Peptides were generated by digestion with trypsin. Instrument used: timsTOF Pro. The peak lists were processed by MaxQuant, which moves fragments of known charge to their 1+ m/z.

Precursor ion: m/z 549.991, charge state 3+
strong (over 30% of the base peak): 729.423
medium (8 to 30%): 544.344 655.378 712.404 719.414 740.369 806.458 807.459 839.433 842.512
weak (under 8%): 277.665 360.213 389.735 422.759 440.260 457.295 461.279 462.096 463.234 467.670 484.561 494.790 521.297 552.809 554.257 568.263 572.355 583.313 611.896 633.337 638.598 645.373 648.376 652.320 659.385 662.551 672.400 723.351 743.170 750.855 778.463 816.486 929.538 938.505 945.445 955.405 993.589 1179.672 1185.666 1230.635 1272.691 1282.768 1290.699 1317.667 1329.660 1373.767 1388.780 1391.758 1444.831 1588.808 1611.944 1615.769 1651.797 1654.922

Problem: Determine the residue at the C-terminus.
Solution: Lysine (K).

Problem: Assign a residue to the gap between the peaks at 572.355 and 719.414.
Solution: Delta = 147.059; match: phenylalanine (F) (residue mass 147.068).

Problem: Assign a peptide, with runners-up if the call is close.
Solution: KKPFAFSLGQGQVIK
Reliability: confident

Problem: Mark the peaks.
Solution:
729.423,y7
842.512,y8
544.344,y5
712.404,y7-NH3
655.378,y6-NH3
719.414,b6
806.458,b7
572.355,b5
1373.767,y13-H2O
1391.758,y13
1388.780,b13
672.400,y6
1272.691,b12-NH3
463.234,internal PFAF
929.538,y9
552.809,b10 2+
778.463,a7
360.213,b6 2+

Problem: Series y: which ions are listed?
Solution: y5, y6, y7, y8, y9 and y13.